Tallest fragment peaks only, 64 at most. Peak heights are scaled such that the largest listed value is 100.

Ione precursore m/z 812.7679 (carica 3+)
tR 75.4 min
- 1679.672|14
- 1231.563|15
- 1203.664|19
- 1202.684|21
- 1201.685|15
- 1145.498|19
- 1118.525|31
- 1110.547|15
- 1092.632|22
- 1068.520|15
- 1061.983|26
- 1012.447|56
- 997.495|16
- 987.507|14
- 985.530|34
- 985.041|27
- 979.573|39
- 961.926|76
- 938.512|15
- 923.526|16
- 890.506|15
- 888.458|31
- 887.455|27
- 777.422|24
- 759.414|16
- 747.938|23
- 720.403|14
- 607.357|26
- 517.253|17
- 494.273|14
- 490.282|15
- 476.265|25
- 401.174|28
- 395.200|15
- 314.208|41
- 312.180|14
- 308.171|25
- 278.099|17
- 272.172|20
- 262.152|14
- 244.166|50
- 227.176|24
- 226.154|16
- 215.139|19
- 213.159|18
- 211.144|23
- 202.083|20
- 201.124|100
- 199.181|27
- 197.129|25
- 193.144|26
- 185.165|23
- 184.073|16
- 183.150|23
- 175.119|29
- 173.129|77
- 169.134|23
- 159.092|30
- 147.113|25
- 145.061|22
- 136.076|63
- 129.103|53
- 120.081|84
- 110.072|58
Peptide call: AVHSVLSTLALLYALHGVAQNSGD (90%)
Mods: none | Theoretical neutral mass: 2435.2809 Da | Precursor mass error: +0.4 ppm | Matched intensity: 25% | Specificity: one end was not made by the enzyme
Assignments:
imm H: 110.07
imm Y: 136.08
y3: 278.10
b3: 308.17
b4: 395.20
int. AQNS: 401.17
b5-18: 476.27
b10^2+: 490.28
b5: 494.27
b6: 607.36
b14^2+: 720.40
b8-18: 777.42
b9-18: 890.51
b18^2+: 923.53
b10: 979.57
y11: 1068.52
b11: 1092.63
y12: 1231.56

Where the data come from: Taxon: Danio rerio. GI tract homogenized in 1% SDS with sonication; proteins run ~2 cm into 12% SDS-PAGE, in-gel reduction, alkylation and trypsin digestion; peptides extracted with formic acid/acetonitrile; label-free LC-MS/MS on Q Exactive HF. Sample conditions: material: gastrointestinal tract. Digestion: trypsin. Acquired on Q Exactive HF with HCD.